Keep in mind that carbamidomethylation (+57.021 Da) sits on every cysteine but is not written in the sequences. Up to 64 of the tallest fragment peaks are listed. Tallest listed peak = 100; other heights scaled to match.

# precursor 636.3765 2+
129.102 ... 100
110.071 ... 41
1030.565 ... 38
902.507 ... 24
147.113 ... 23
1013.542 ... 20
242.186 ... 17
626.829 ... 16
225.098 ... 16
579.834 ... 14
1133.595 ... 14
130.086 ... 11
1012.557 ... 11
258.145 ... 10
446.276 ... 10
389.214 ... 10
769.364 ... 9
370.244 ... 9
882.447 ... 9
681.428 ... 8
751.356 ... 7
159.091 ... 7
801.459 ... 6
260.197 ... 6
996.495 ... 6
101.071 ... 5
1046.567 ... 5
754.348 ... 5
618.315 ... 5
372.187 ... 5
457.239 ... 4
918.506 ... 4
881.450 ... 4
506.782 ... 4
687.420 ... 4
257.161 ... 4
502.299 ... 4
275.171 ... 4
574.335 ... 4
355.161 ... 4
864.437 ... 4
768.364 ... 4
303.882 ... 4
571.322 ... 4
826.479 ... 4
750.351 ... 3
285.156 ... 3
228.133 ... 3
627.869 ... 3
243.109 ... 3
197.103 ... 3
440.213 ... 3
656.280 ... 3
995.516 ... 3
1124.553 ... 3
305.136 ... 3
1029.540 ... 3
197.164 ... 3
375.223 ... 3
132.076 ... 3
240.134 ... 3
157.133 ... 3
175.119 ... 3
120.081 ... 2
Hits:
- LKQTNLQWIK, probability 0.99
Theoretical neutral mass: 1270.7398 Da; Mass error: -1.0 ppm; Intensity explained: 56%; Cleavages seen: 9 of 9; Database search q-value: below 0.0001; Protein: Dystrophin (DMD, P11532); Protein's organism: Homo sapiens; Observed mass: 1270.738 Da; Residues whose order the peaks leave open: none
Identified fragments:
129.102 ... 100 y1-H2O
110.071 ... 41 ?
1030.565 ... 38 y8
902.507 ... 24 y7
147.113 ... 23 y1
1013.542 ... 20 y8-NH3
242.186 ... 17 b2
626.829 ... 16 ?
225.098 ... 16 ?
579.834 ... 14 y9(2+)
1133.595 ... 14 ?
130.086 ... 11 y1-NH3
1012.557 ... 11 b8
258.145 ... 10 ?
446.276 ... 10 y3
389.214 ... 10 ?
769.364 ... 9 ?
370.244 ... 9 b3
882.447 ... 9 ?
681.428 ... 8 ?
751.356 ... 7 ?
159.091 ... 7 imm. W
801.459 ... 6 y6
260.197 ... 6 y2
996.495 ... 6 ?
101.071 ... 5 imm. Q
1046.567 ... 5 ?
754.348 ... 5 ?
618.315 ... 5 ?
372.187 ... 5 ?
457.239 ... 4 internal-QTNL
918.506 ... 4 ?
881.450 ... 4 ?
506.782 ... 4 b8(2+)
687.420 ... 4 y5
257.161 ... 4 ?
502.299 ... 4 ?
275.171 ... 4 ?
574.335 ... 4 y4
355.161 ... 4 ?
864.437 ... 4 ?
768.364 ... 4 ?
303.882 ... 4 ?
571.322 ... 4 y9-NH3(2+)
826.479 ... 4 b7
750.351 ... 3 ?
285.156 ... 3 ?
228.133 ... 3 ?
627.869 ... 3 prec-NH3(2+)
243.109 ... 3 ?
197.103 ... 3 ?
440.213 ... 3 ?
656.280 ... 3 ?
995.516 ... 3 ?
1124.553 ... 3 ?
305.136 ... 3 ?
1029.540 ... 3 ?
197.164 ... 3 ?
375.223 ... 3 ?
132.076 ... 3 ?
240.134 ... 3 ?
157.133 ... 3 ?
175.119 ... 3 ?
120.081 ... 2 ?

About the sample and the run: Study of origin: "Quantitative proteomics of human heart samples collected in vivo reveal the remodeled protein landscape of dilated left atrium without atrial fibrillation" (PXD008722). Sample: Homo sapiens. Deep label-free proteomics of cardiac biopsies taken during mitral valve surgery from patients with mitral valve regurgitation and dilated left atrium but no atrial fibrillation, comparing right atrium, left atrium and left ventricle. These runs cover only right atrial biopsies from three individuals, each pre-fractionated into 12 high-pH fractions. The sample: material: right atrium biopsy; clinical group: mitral valve regurgitation; fraction: 5. Protein cleavage by trypsin. Instrument used: Q Exactive. Fragmentation used: HCD.